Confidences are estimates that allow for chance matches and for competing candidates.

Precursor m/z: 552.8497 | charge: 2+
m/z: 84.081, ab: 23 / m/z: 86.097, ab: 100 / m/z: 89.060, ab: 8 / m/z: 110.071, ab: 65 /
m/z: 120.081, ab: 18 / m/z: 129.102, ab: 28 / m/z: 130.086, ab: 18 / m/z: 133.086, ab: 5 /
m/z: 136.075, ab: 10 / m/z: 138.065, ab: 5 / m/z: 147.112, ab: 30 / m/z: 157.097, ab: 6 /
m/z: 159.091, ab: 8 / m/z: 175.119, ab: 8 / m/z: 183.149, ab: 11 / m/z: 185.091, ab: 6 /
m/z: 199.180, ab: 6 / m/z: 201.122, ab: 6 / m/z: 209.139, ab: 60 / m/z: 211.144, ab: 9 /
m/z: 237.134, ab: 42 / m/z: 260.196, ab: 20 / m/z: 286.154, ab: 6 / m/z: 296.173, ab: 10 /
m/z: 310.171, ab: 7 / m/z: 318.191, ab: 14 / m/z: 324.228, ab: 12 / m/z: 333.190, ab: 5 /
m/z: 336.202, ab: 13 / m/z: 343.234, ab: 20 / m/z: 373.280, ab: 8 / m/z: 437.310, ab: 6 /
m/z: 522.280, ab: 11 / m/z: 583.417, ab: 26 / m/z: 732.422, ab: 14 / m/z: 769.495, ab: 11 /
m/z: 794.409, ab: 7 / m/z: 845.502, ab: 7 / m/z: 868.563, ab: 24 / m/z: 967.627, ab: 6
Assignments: y1 +K at 147.112, y2 +L at 260.196, y3 +L at 373.280, y5 +PI at 583.417, y6 +W at 769.495, y7 +V at 868.563, y8 +V at 967.627, b2 +HV at 237.134, b3 +V at 336.202, b4 +W at 522.280, b5++ +P at 310.171, b6 +I at 732.422, b7 +L at 845.502, y1-H2O at 129.102, y1-NH3 at 130.086, b3-H2O at 318.191, a2 at 209.139, int. PI-CO at 183.149, int. PI at 211.144, int. VW at 286.154, int. PIL at 324.228, int. PILL at 437.310, imm(K-NH3) at 84.081, imm(L/I) at 86.097, imm(H) at 110.071, imm(W) at 159.091
Interpretation: HVVWPILLK
Probability: 0.99
PTMs: none
Molecular formula: C56H89N13O10
Explained intensity: 83%
Cleavages seen: 8 of 8
Precursor neutral mass: 1103.685 Da
Stretches of unproven order: none

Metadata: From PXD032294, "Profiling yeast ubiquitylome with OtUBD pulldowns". Species of origin: Saccharomyces cerevisiae. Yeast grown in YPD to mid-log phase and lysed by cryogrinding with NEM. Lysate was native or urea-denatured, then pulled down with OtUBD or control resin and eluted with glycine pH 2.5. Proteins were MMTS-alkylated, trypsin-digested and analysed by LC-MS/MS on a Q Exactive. The enzyme used for digestion was trypsin. The measurements were made on Q Exactive.